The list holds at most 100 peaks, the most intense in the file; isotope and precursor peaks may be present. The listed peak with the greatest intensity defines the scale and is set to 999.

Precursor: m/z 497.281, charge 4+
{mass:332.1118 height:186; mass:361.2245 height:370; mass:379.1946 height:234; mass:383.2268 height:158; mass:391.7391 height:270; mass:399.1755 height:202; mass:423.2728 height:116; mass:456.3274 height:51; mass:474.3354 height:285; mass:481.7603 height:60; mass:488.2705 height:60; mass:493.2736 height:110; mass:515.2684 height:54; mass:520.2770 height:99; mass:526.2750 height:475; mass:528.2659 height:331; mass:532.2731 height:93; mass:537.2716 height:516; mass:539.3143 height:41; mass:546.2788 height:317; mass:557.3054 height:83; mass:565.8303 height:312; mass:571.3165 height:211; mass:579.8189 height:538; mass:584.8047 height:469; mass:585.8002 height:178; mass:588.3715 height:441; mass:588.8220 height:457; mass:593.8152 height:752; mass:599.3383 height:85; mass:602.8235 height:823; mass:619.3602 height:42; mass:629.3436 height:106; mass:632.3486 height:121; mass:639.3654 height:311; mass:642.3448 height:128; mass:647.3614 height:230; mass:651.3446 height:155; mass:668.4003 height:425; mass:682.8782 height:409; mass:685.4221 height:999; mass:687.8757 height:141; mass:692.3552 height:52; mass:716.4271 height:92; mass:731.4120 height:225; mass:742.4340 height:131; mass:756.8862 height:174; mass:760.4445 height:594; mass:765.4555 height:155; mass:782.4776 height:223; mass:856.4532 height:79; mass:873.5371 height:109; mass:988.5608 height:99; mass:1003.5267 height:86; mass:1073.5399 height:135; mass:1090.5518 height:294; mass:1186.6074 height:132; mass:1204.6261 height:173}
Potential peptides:
#1 ESDIKNRFTLPPNLTLK | 0.90
PTMs: none | Calculated mass: 1985.0946 Da | Observed mass: 1985.095 Da
Annotated peaks:
ion	m/z
b3	332.1118
y7-NH3^2	383.2268
y7^2	391.7391
y4	474.3354
b9-H2O^2	537.2716
b9^2	546.2788
y5	588.3715
b10-H2O^2	593.8152
b10^2	602.8235
b11-H2O^2	642.3448
b11^2	651.3446
y6-NH3	668.4003
y6	685.4221
b13^2	756.8862
y7-NH3	765.4555
y7	782.4776
b9-H2O	1073.5399
b10-H2O	1186.6074
b10	1204.6261

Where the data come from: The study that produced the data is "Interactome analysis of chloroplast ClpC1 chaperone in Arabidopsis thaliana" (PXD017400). Origin (species): Arabidopsis thaliana. Sample conditions: material: rosette leaf, StrepTactin affinity eluate. The proteins underwent trypsin digestion. The spectra were recorded on Q Exactive.